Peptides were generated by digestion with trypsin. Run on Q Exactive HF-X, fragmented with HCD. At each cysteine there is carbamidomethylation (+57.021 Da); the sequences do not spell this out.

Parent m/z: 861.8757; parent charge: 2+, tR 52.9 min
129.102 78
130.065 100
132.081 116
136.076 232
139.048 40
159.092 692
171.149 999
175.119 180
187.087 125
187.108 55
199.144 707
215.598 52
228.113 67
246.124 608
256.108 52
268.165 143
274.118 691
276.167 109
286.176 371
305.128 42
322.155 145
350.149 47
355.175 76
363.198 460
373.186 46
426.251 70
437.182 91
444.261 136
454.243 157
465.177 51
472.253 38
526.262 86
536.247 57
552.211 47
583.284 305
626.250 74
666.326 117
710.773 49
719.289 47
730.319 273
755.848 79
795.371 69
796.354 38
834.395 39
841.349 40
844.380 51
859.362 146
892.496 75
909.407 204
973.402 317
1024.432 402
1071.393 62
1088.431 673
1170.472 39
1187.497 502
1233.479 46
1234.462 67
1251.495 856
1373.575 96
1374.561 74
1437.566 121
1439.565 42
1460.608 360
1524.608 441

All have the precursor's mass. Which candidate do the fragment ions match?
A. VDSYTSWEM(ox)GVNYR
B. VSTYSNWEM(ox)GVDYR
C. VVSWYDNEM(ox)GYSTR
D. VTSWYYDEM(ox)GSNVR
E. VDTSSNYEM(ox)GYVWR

Best fit: C
Matching the b and y ions to the spectrum gives 1 for A, 2 for B, 17 for C, 1 for D and 1 for E.

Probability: 99%
Peak identities: 171.15 -> a2 | 1251.50 -> y10 | 199.14 -> b2 | 159.09 -> imm(W) | 274.12 -> internal SW | 1088.43 -> y9 | 246.12 -> internal SW-CO | 1187.50 -> y10-CH4SO | 363.20 -> y3 | 1524.61 -> y12 | 1024.43 -> y9-CH4SO | 286.18 -> b3 | 1460.61 -> y12-CH4SO | 973.40 -> y8 | 583.28 -> y5 | 730.32 -> y6 | 136.08 -> imm(Y) | 909.41 -> y8-CH4SO | 175.12 -> y1 | 454.24 -> b4-H2O | 859.36 -> y7 | 322.16 -> internal WY-CO | 268.17 -> b3-H2O | 444.26 -> a4 | 1437.57 -> y11 | 276.17 -> y2 | 1373.58 -> y11-CH4SO | 437.18 -> internal SWY | 526.26 -> y4 | 355.18 -> internal VSW-H2O | 626.25 -> y10++ | 1234.46 -> y10-NH3 | 536.25 -> internal VSWY | 187.11 -> internal VS | 256.11 -> internal SW-H2O | 465.18 -> internal WYD | 710.77 -> y11-NH3++ | 552.21 -> internal SWYD | 719.29 -> y11++ | 350.15 -> internal WY | 373.19 -> internal VSW | 1233.48 -> y10-H2O | 841.35 -> y7-H2O | 472.25 -> b4